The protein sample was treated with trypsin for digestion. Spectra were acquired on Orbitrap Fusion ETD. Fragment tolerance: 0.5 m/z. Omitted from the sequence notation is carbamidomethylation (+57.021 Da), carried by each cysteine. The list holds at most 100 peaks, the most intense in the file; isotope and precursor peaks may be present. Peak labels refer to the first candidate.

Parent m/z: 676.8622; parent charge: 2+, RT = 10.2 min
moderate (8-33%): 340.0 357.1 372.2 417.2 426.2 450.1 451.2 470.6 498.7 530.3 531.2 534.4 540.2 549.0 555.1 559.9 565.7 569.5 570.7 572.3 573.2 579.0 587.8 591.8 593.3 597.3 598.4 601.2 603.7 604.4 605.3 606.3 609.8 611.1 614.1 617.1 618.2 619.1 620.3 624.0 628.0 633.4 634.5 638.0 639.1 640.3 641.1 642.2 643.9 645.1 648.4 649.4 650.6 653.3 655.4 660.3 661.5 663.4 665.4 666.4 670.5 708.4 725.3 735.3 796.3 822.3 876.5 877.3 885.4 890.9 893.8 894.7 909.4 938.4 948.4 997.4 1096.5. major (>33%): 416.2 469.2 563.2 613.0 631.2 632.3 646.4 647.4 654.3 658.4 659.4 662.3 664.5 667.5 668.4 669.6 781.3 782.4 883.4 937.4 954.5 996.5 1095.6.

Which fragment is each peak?
781.3	y6
937.4	b8
996.5	y8
416.2	y3
613.0	y10²⁺
667.5	precursor-H2O²⁺
782.4	y6 M+1
1095.6	y9
618.2	y5
572.3	b5
997.4	y8 M+1
1096.5	y9 M+1
909.4	y7
938.4	b8 M+1
735.3	b6
822.3	b7
531.2	y4
601.2	y5-NH3
340.0	b3-NH3
573.2	b5 M+1
426.2	b4-H2O
417.2	y3 M+1

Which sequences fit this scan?
1) KEVSKYSDIQR (99%)